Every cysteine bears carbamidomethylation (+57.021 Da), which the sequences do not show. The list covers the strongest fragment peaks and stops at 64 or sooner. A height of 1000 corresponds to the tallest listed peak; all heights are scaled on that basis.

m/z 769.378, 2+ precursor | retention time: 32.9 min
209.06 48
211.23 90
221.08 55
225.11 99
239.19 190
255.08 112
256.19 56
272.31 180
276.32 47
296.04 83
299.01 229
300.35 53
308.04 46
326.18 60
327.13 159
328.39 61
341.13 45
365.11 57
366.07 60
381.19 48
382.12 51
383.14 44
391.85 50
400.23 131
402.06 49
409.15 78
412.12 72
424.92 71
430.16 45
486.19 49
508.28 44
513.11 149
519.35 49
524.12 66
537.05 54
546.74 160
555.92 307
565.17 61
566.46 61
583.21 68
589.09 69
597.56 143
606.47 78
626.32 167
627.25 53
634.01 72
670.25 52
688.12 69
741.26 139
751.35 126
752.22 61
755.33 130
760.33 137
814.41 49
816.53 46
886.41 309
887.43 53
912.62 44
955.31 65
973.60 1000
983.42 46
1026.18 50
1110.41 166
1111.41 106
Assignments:
272.31: y2
400.23: y3
513.11: y4
626.32: y5
755.33: y6
886.41: y7
973.60: y8
1110.41: y9
555.92: y9++
327.13: b2
565.17: b4
255.08: y2-NH3
382.12: y3-H2O
546.74: y9-H2O++
299.01: a2
537.05: a4
760.33: precursor-H2O++
627.25: y5 iso1
887.43: y7 iso1
1111.41: y9 iso1
Sequence: YYTHSMELIQPR
Estimated probability: 99%
Alternatives: none found
Share of listed intensity explained: 56%; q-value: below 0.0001; Source protein: Glycogen biosynthesis protein GlgD (glgD, P39124); Position in protein: 214-225; Protein's organism: Bacillus subtilis; Order not fixed by the main ion series: P11-R12

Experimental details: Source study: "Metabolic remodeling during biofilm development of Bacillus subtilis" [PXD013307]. Sample species: Bacillus subtilis subsp. subtilis NCIB 3610 = ATCC 6051 = DSM 10. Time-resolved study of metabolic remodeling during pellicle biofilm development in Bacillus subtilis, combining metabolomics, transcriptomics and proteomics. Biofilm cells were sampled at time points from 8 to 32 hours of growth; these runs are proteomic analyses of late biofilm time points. Recorded for this sample: strain: NCIB 3610; material: pellicle biofilm cells; time: 28 h. The sample was digested using trypsin. The spectra were recorded with HCD fragmentation. Fragment tolerance: 0.5 m/z.